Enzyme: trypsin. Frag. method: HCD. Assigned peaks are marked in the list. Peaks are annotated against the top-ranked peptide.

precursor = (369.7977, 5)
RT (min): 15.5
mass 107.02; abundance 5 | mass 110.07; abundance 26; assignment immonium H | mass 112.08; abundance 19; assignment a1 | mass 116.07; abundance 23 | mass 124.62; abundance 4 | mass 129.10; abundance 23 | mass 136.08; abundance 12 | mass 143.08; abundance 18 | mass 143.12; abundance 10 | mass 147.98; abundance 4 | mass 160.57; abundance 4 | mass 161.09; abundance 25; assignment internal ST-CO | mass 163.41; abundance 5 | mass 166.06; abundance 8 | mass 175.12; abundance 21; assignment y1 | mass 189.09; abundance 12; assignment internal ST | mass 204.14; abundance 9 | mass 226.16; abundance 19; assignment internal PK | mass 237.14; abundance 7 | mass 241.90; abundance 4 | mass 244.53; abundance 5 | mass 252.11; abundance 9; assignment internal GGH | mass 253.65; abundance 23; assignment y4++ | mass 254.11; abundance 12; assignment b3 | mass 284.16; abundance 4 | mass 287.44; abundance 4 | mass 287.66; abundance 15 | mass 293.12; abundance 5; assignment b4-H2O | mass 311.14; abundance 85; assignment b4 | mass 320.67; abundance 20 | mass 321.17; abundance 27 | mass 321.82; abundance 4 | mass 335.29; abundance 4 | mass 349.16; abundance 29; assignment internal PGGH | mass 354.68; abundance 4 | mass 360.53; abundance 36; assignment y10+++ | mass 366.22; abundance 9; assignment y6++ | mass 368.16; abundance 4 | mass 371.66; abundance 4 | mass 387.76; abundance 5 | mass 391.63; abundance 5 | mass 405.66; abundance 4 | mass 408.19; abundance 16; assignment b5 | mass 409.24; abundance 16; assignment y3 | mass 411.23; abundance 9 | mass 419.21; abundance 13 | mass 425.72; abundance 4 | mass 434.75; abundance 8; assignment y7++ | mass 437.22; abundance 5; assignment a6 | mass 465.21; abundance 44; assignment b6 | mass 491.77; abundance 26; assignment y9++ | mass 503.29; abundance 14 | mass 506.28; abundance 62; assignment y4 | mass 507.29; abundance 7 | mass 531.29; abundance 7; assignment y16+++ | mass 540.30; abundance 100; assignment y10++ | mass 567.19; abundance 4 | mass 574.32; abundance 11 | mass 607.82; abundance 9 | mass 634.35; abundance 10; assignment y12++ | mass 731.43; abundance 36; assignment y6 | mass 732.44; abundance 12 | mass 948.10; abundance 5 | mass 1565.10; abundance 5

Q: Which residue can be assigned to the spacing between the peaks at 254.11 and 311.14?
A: Difference 57.03, in line with glycine (G) (residue mass 57.02).

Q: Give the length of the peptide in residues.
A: 19 residues.

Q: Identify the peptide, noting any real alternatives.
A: (ac)-PGGGPGLSTPGGHPKPPHR
Estimated confidence: 0.99
Alternatives: none close

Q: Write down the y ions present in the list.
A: y1, y3, y4, y6, y7, y9, y10, y12 and y16.

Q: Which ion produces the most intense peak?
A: Assignment for m/z 540.30: y10++, i.e. the last 10 residues (PGGHPKPPHR), charge 2+.

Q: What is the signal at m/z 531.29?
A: Peak m/z 531.29 -> y16+++: the last 16 residues (GPGLSTPGGHPKPPHR), charge 3+.